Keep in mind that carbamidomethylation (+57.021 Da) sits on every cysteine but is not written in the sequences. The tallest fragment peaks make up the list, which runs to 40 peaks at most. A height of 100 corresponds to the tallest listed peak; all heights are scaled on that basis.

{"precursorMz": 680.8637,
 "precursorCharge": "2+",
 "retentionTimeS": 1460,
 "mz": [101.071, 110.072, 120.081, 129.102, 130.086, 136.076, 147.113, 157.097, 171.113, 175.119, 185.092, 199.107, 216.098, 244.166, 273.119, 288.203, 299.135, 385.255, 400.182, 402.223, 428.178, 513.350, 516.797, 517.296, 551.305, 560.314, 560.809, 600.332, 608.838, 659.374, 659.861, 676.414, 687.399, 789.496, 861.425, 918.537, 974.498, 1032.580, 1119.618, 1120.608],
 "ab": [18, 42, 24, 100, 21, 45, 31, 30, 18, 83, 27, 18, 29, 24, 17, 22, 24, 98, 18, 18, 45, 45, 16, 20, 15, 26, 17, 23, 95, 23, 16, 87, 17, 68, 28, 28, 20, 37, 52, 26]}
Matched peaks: 136.076 = Imm-Y, 157.097 = PS-CO internal, 175.119 = y1, 185.092 = PS internal, 288.203 = y2, 299.135 = PSN internal, 385.255 = y3, 428.178 = PSNE internal, 513.350 = y4, 516.797 = y8²⁺, 517.296 = y8²⁺ isotope, 551.305 = y9-H2O²⁺, 560.314 = y9²⁺, 600.332 = y10-NH3²⁺, 608.838 = y10²⁺, 676.414 = y5, 789.496 = y6, 918.537 = y7, 1032.580 = y8, 1119.618 = y9
Candidate: (carb)-TPSNELYKPLR (0.99)
Chemical formula: C60H97N17O19; Protein's organism: Homo sapiens; Order not fixed by the main ion series: none

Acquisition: The sample material stems from Homo sapiens. Sample conditions: material: lung tissue; clinical group: lung squamous cell carcinoma tumor; method: label-free LC-MS/MS, Q Exactive, basic reversed-phase fractionation; fraction: bRPLC fraction 12. Peptides were produced with trypsin as the protease. MS/MS fragmentation: HCD.